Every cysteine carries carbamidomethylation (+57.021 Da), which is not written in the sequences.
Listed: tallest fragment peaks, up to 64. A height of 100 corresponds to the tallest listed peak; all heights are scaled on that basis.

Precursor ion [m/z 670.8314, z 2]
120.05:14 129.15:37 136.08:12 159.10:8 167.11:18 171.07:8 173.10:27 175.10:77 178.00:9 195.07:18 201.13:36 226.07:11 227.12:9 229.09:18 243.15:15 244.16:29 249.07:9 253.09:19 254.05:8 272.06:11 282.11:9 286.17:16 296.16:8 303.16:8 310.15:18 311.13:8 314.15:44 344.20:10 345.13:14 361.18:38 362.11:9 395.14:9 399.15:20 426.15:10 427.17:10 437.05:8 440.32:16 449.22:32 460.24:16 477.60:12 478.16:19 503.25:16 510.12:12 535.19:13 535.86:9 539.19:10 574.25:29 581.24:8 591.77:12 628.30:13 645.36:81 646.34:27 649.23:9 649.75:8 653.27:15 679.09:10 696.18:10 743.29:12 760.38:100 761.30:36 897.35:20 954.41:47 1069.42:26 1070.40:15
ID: [Carbamyl]-DIDGHDAASIKR
Assignment confidence: 70%
Peak labels:
  175.10 y1
  303.16 y2
  503.25 y4
  574.25 y5
  645.36 y6
  760.38 y7
  897.35 y8
  449.22 y8 2+
  954.41 y9
  1069.42 y10
  535.19 y10 2+
  591.77 y11 2+
  159.10 b1
  272.06 b2
  581.24 b5
  696.18 b6
  399.15 y3-NH3
  628.30 y6-NH3
  314.15 y6-H2O 2+
  743.29 y7-NH3
  426.15 b4-H2O
  646.34 y6 iso1
  761.30 y7 iso1
  1070.40 y10 iso1

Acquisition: The specimen is from Escherichia coli. Sample details: material: cells. Digestion protease: trypsin. Spectra from Orbitrap Fusion Lumos. Expect fragment mass errors of up to 0.5 m/z.